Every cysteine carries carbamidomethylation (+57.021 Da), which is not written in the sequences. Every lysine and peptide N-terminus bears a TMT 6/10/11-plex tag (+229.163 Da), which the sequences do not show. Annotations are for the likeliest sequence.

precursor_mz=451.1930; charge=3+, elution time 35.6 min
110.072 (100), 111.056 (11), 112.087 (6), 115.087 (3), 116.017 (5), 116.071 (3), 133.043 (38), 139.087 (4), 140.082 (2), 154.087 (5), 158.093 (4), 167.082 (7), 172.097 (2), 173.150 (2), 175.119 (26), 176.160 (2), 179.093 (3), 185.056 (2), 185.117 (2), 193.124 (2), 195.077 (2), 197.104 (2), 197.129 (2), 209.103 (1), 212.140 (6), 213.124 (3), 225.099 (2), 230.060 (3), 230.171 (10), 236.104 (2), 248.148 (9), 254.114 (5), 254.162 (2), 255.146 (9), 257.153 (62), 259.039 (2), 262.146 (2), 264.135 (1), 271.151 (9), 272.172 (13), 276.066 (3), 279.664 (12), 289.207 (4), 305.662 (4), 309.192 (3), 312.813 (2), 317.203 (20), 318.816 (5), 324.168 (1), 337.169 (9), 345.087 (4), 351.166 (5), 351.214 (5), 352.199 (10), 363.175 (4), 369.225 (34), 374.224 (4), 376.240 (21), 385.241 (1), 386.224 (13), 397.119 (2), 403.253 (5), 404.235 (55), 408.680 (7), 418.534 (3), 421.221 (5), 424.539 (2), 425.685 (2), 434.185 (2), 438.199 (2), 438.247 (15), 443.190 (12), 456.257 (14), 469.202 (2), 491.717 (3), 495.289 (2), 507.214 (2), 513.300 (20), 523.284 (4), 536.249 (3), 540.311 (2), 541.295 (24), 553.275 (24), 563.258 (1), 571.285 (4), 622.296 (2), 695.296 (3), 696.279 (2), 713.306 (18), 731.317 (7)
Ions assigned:
ion	m/z
y1 +R	175.119
y2 +P	272.172
y3 +P	369.225
y3^2	185.117
b1 +S	317.203
b2 +S	404.235
b3 +H	541.295
b3^2	271.151
b4^2 +C	351.166
b5^2 +D	408.680
y1-17	158.093
y2-18	254.162
y2-17	255.146
y3-18	351.214
y3-17	352.199
y4-98	438.247
y5-98	553.275
y6-98	713.306
y7-98^2	425.685
y8-98^2	469.202
b2-18	386.224
b3-18	523.284
b3-18^2	262.146
b6-98^2	443.190
b7-98^2	491.717
a1	289.207
a2	376.240
a3	513.300
precursor-98^3	418.534
int. SH-28	197.104
int. SH	225.099
int. CD	276.066
imm(H)	110.072
imm(R-17)	112.087
imm(C(cam))	133.043
cleaved tag	230.171
Top candidate: SSHCDS[Phospho]PPR - almost certain, 99%
Mods: phosphorylation on S6; Theoretical neutral mass: 1350.5591 Da; Precursor mass error: -1.4 ppm; Bonds covered: 8 of 8; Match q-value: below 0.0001; Measured neutral mass: 1350.557 Da; Order not shown by the fragments: none

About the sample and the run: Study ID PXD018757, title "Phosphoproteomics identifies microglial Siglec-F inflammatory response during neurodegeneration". Taxonomy: Mus musculus. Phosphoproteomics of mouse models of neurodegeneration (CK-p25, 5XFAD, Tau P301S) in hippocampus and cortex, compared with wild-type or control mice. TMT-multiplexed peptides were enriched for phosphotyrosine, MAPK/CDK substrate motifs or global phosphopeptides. Conditions of this sample: method: TMT labelled, phosphopeptide enrichment, LC-MS/MS. The digestion used trypsin. Note that fragmentation was by HCD.